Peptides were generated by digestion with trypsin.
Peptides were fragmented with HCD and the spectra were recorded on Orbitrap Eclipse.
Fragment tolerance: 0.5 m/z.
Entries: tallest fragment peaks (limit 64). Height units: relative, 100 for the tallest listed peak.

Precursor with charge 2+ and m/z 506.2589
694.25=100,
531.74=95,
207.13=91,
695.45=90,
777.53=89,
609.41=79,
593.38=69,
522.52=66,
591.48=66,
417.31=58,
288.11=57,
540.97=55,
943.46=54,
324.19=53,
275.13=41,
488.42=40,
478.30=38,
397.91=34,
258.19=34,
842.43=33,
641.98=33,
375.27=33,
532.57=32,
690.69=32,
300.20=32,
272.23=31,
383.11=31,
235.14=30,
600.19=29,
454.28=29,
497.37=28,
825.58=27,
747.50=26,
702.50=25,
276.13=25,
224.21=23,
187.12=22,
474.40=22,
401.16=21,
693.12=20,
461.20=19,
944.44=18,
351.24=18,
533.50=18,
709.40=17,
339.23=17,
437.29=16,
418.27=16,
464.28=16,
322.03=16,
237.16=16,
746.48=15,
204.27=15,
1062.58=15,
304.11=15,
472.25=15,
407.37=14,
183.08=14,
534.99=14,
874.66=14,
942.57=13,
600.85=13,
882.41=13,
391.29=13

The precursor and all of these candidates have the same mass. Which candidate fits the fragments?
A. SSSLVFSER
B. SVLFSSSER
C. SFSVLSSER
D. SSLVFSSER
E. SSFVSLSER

Option C, SFSVLSSER.

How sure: very strong, 99%
Peak assignments: 391.29 y3; 478.30 y4; 591.48 y5; 690.69 y6; 777.53 y7; 235.14 b2; 322.03 b3; 207.13 a2; 304.11 y2 or b3-H2O; 497.37 precursor-H2O²⁺